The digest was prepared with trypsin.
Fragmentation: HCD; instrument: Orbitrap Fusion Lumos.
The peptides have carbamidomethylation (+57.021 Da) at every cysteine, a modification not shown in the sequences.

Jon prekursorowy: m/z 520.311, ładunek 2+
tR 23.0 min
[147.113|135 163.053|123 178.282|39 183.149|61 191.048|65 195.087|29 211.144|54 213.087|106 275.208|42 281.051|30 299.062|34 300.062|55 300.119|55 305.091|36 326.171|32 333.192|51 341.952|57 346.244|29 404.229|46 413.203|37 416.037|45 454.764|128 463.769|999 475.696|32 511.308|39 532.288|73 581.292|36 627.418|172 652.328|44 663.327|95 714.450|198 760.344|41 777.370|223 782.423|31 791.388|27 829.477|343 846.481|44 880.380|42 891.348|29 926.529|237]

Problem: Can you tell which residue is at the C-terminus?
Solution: Lysine (K).

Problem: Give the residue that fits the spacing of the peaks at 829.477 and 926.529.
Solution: The gap comes to 97.052. The residue that fits is proline (P), residue mass 97.053.

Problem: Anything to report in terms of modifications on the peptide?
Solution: No, none to report.

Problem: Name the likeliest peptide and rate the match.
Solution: LPDSPALAKK
Confidence: 99%

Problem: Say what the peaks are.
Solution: y1 = 147.113; y2 = 275.208; y3 = 346.244; y6 = 627.418; y7 = 714.450; y8 = 829.477; y9 = 926.529; y9^2 = 463.769; b2 = 211.144; b3 = 326.171; b4 = 413.203; b6 = 581.292; y9-H2O^2 = 454.764; a2 = 183.149; prec-H2O^2 = 511.308; int(PD) = 213.087; int(PDS) = 300.119

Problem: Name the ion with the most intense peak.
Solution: Ion y9^2 is the peak at m/z 463.769: the last 9 residues (PDSPALAKK), charge 2+.

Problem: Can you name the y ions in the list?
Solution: y1, y2, y3, y6, y7, y8 and y9.